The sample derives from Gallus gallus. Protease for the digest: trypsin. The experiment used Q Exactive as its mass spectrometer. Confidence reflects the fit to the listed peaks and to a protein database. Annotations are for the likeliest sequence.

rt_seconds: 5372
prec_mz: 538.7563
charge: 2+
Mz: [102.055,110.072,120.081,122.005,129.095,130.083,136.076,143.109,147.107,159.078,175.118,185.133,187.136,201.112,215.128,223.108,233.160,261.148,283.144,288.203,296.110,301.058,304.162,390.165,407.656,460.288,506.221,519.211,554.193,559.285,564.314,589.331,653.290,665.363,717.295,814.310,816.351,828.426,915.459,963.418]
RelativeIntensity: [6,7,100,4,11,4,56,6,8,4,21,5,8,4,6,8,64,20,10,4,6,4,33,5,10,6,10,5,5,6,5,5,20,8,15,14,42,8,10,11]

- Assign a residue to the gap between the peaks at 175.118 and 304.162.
  gap=129.044; residue=glutamate (E); residue mass=129.043

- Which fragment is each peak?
  175.118 = y1; 304.162 = y2; 506.221 = y4; 653.290 = y5; 816.351 = y6; 963.418 = y7; 102.055 = imm E; 120.081 = imm F; 136.076 = imm Y

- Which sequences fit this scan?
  {"LFYFSDER": 0.99}

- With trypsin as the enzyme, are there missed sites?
  None.

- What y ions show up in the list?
  y1, y2, y4, y5, y6 and y7.

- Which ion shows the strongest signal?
  That's imm F at m/z 120.081, in other words the immonium ion of phenylalanine.